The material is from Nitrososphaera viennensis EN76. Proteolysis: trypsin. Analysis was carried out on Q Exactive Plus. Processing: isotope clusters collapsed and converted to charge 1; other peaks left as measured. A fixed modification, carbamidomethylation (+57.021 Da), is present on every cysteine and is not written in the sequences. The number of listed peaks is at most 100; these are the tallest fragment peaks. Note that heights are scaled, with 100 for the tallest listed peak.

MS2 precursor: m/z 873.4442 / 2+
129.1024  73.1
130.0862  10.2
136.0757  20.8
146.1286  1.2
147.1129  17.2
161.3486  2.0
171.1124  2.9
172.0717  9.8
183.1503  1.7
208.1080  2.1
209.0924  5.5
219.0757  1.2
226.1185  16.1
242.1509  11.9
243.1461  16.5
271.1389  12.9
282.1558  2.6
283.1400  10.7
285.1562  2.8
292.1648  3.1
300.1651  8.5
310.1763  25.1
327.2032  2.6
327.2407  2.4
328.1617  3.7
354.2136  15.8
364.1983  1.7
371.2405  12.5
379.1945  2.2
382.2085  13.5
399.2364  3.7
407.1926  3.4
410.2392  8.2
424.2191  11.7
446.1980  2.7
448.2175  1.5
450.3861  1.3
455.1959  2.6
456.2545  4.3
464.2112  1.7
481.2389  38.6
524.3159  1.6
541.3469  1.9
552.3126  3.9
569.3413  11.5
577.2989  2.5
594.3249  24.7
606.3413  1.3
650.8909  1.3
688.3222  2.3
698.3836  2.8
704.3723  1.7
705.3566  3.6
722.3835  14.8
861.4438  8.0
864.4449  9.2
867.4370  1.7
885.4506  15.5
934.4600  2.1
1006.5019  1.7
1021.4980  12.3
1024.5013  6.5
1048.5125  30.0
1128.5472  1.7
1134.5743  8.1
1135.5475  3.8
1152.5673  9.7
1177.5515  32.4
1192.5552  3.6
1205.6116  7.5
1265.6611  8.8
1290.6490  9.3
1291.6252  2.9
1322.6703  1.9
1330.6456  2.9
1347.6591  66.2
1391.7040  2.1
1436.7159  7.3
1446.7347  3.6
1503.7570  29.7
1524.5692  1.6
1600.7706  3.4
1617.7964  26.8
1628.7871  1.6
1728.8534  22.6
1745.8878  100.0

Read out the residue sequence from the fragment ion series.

For precursor m/z 873.4442 and charge 2+: neutral mass 1744.874 Da.

y fragments, read from the C-terminus, starting with one water and one proton (19.018):
y1 147.1129: +128.0951 = K
y2 310.1763: +163.0634 = Y
y3 424.2191: +114.0428 = N
y4 481.2389: +57.0198 = G
y5 594.3249: +113.0860 = L/I
y6 722.3835: +128.0586 = Q
y7 885.4506: +163.0671 = Y
y8 1048.5125: +163.0619 = Y
y9 1177.5515: +129.0390 = E
y10 1290.6490: +113.0975 = L/I
y11 1347.6591: +57.0101 = G
y12 1446.7347: +99.0756 = V
y13 1503.7570: +57.0223 = G
y14 1617.7964: +114.0394 = N
Gap from the last y ion to MH+: 128.08 = K

b ladder (N-terminus first), start = proton (1.007):
b2 243.1461: +242.1388 = a gap that could be E + L/I, or K + N
b3 300.1651: +57.0190 = G
b4 399.2364: +99.0713 = V
b5 456.2545: +57.0181 = G
b6 569.3413: +113.0868 = L/I
b7 698.3836: +129.0423 = E
b8 861.4438: +163.0602 = Y
b9 1024.5013: +163.0575 = Y
b10 1152.5673: +128.0660 = Q
b11 1265.6611: +113.0938 = L/I
b12 1322.6703: +57.0092 = G
b13 1436.7159: +114.0456 = N
Delta (MH+ - H2O - last b): 291.15 = a gap that could be K + Y

Result: KNGVGIEYYQLGNYK, 1744.878 Da (calculated). The steps do not tell L from I, so the letters chosen there are not shown by the ladders.

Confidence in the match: very high, 99%
Peak annotations:
y1-18 129.1024
y1-17 130.0862
immonium Y 136.0757
y1 147.1129
int GI 171.1124
int NG 172.0717
b2-17 226.1185
int QL 242.1509
b2 243.1461
int NGV 271.1389
b3-18 282.1558
b3-17 283.1400
int LGN 285.1562
y2-18 292.1648
b3 300.1651
y2 310.1763
int GVGI 327.2032
int NGVG 328.1617
a4 371.2405
b4-17 382.2085
b4 399.2364
y3-17 407.1926
y3 424.2191
int LGNY 448.2175
int YYQ 455.1959
b5 456.2545
y4-17 464.2112
y4 481.2389
a6 541.3469
b6-17 552.3126
b6 569.3413
y5-17 577.2989
y5 594.3249
b7 698.3836
y6-17 705.3566
y6 722.3835
b8 861.4438
precursor-18^2+ 864.4449
y7 885.4506
b9-18 1006.5019
b9 1024.5013
y8 1048.5125
b10-18 1134.5743
b10-17 1135.5475
b10 1152.5673
y9 1177.5515
b11 1265.6611
y10 1290.6490
b12 1322.6703
y11-17 1330.6456
y11 1347.6591
b13 1436.7159
y12 1446.7347
y13 1503.7570
y14-17 1600.7706
y14 1617.7964
precursor 1745.8878